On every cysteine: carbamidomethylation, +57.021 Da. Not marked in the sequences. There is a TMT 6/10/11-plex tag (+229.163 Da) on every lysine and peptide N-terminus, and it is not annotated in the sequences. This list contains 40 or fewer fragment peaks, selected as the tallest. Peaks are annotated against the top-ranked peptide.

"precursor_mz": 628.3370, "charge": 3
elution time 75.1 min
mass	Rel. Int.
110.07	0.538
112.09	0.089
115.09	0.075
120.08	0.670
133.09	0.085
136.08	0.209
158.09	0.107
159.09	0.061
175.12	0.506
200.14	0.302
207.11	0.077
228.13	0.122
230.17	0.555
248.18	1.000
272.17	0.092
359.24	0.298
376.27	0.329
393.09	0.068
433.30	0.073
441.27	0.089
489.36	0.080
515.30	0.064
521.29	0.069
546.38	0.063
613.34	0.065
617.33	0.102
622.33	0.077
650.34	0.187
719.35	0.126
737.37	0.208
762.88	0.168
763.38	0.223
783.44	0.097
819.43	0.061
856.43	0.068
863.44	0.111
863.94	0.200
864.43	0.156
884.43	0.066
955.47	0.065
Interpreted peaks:
- 175.12: y1 +R
- 359.24: y3 +IA
- 617.33: y11^2
- 521.29: b3 +GSF
- 650.34: b4 +E
- 737.37: b5 +S
- 884.43: b6 +F
- 955.47: b7 +A
- 762.88: b12^2
- 819.43: b13^2 +I
- 158.09: y1-NH3
- 613.34: y5-NH3
- 783.44: y7-NH3
- 719.35: b5-H2O
- 856.43: a6
- 622.33: prec-H2O^3
- 112.09: imm R-NH3
- 120.08: imm F
- 230.17: cleaved tag
- 763.38: b12^2 13C
Assignment: GSFESFAQAVRDIAR (0.99)
Modifications: only the fixed ones
Formula: C80[13C]4H132N23[15N]O25
Calculated mass: 1881.9900 Da
Precursor error: -0.4 ppm
Intensity explained: 50%
Backbone bonds with an ion: 8 of 14
Observed mass: 1881.989 Da
Order taken from the database: G1-F3, Q8-D12

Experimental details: Proteolysis was carried out with trypsin.